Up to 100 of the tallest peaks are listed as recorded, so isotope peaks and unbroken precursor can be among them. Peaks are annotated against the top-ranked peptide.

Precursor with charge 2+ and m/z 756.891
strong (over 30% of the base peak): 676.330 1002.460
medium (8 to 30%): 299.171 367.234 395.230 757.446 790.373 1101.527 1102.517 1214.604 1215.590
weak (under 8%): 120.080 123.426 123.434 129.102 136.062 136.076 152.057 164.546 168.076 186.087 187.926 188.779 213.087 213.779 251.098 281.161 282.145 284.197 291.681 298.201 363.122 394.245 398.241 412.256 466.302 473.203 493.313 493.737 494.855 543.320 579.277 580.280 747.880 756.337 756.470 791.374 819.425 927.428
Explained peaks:
579.28 y5
676.33 y6
790.37 y7
1002.46 y9
1101.53 y10
1214.60 y11
186.09 b2
299.17 b3
412.26 b4
168.08 b2-18
281.16 b3-18
282.15 b3-17
394.25 b4-18
395.23 b4-17
493.31 b5-18
747.88 precursor-18(2+)
213.09 internal PD
284.20 internal GLI
473.20 internal PPYD
136.08 Imm-Y
580.28 y5 M+1
791.37 y7 M+1
Sequence: QGLIVPDNPPYDKG (confidence 0.99)
Elemental formula: C68H105N17O22 | Intensity explained: 69% | Bonds covered: 7 of 13 | From protein: Ubiquitin-conjugating enzyme E2 L3 (UBE2L3, P68036) | Location: 36-49 | Species: Homo sapiens | Observed mass: 1511.767 Da | Order not shown by the fragments: Q1-G2, P6-D7, P10-G14

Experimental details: Organism of origin: Homo sapiens. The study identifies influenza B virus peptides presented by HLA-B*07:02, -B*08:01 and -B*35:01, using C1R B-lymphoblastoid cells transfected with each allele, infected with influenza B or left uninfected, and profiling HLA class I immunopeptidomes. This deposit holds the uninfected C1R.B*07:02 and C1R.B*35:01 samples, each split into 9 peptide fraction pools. Protease treatment was omitted before the peptides were measured. Spectra were acquired on Q Exactive.